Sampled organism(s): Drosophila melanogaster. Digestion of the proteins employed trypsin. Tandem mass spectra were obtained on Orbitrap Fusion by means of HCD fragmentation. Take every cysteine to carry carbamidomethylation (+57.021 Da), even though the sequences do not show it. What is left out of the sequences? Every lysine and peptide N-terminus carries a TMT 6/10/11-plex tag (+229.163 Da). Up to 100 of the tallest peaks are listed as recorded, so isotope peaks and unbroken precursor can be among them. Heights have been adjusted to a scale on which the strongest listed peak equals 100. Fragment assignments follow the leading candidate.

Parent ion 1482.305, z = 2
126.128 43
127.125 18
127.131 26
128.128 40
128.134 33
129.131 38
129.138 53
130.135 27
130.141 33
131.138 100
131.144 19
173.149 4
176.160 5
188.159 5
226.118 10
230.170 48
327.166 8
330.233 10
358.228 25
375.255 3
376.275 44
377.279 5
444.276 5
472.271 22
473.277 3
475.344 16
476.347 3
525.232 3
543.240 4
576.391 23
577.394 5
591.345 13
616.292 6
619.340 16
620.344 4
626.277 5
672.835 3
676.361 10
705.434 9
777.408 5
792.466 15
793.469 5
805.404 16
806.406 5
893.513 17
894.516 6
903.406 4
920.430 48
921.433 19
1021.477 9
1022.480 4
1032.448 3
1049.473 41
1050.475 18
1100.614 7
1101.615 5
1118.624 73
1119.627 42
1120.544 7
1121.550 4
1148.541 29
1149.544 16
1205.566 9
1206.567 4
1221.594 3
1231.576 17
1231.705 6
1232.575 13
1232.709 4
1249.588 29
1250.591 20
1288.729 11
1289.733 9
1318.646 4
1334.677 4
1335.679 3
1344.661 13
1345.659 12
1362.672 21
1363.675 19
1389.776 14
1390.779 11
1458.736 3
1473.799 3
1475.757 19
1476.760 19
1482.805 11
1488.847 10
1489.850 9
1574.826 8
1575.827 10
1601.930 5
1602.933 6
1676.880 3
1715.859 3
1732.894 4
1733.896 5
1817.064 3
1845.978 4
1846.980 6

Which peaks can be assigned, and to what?
376.275 (y1); 475.344 (y2); 576.391 (y3); 705.434 (y4); 792.466 (y5); 893.513 (y6); 1118.624 (y8); 1231.705 (y9); 1288.729 (y10); 1389.776 (y11); 1488.847 (y12); 1601.930 (y13); 358.228 (b1); 472.271 (b2); 619.340 (b3); 676.361 (b4); 805.404 (b5); 920.430 (b6); 1049.473 (b7); 1148.541 (b8); 1249.588 (b9); 1362.672 (b10); 1475.757 (b11); 1574.826 (b12); 1732.894 (b14); 1845.978 (b15); 1100.614 (y8-H2O); 903.406 (b6-NH3); 1032.448 (b7-NH3); 1231.576 (b9-H2O); 1344.661 (b10-H2O); 1458.736 (b11-NH3); 1715.859 (b14-NH3); 330.233 (a1); 444.276 (a2); 591.345 (a3); 777.408 (a5); 1021.477 (a7); 1120.544 (a8); 1221.594 (a9); 1334.677 (a10); 1473.799 (precursor-NH3++); 226.118 (internal-PQ); 327.166 (internal-PQT); 543.240 (internal-PQTSE); 230.170 (whole tag); 126.128 (reporter); 127.125 (reporter); 127.131 (reporter); 128.128 (reporter); 128.134 (reporter); 129.131 (reporter); 129.138 (reporter); 130.135 (reporter); 130.141 (reporter); 131.138 (reporter); 131.144 (reporter); 377.279 (y1 iso1); 473.277 (b2 iso1); 476.347 (y2 iso1); 577.394 (y3 iso1); 620.344 (b3 iso1); 793.469 (y5 iso1); 806.406 (b5 iso1); 894.516 (y6 iso1); 921.433 (b6 iso1); 1022.480 (a7 iso1); 1050.475 (b7 iso1); 1101.615 (y8-H2O iso1); 1119.627 (y8 iso1); 1121.550 (a8 iso1); 1149.544 (b8 iso1); 1232.575 (b9-H2O iso1); 1232.709 (y9 iso1); 1250.591 (b9 iso1); 1289.733 (y10 iso1); 1335.679 (a10 iso1); 1345.659 (b10-H2O iso1); 1363.675 (b10 iso1); 1390.779 (y11 iso1); 1476.760 (b11 iso1); 1489.850 (y12 iso1); 1575.827 (b12 iso1); 1602.933 (y13 iso1); 1733.896 (b14 iso1); 1846.980 (b15 iso1)

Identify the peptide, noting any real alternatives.
QNFGEDEVTIIVTGLPQTSETVK, probability 0.99

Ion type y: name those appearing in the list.
y1, y2, y3, y4, y5, y6, y8, y9, y10, y11, y12 and y13.

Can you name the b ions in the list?
b1, b2, b3, b4, b5, b6, b7, b8, b9, b10, b11, b12, b14 and b15.

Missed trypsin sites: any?
Zero.

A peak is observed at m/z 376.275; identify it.
The ion at m/z 376.275 is y1, corresponding to the last residue (K), charge 1+.